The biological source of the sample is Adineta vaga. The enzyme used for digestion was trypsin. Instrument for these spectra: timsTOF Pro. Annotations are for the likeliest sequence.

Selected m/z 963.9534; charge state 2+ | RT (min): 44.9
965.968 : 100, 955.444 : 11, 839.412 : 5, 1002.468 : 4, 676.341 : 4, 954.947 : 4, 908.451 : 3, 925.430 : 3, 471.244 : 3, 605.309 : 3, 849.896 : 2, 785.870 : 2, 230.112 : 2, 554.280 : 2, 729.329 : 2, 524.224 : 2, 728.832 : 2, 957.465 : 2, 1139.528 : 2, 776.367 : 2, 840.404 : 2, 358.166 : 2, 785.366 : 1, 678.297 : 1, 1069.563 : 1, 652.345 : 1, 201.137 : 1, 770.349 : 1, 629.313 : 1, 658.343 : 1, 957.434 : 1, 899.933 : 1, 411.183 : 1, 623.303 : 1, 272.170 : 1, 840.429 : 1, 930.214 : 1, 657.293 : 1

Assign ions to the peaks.
- y_2 +PR, 272.170
- y_5 +TTM, 605.309
- y_6 +A, 676.341
- y_7 +Y, 839.412
- y_8 +Y, 1002.468
- y_9 +H, 1139.528
- y_11++ +SE, 678.297
- y_12++ +T, 728.832
- y_13++ +L, 785.366
- y_14++ +E, 849.896
- b_3 +EVE, 358.166
- b_4 +L, 471.244
- b_8, 925.430
- y_6-H2O, 658.343
- y_13-H2O++, 776.367
- b_5-H2O, 554.280
- b_7-H2O, 770.349
- p-H2O++, 954.947
- p-NH3++, 955.444
- y_12++ isotope, 729.329
- y_13++ isotope, 785.870

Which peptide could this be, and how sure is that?
EVELTSEHYYATTMPR
Confidence: confident, 99%

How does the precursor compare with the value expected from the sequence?
From the calculated m/z, 963.9487, an error of +4.8 ppm follows.

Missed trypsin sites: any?
No site was missed.

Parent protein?
Exocyst complex component 3 (VCS650_LOCUS13504, A0A814FAB0, Adineta steineri), residues 436 to 451; the same sequence is also encoded elsewhere (other genes: 10).

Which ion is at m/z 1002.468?
m/z 1002.468 represents y_8, namely the last 8 residues (YYATTMPR), charge 1+.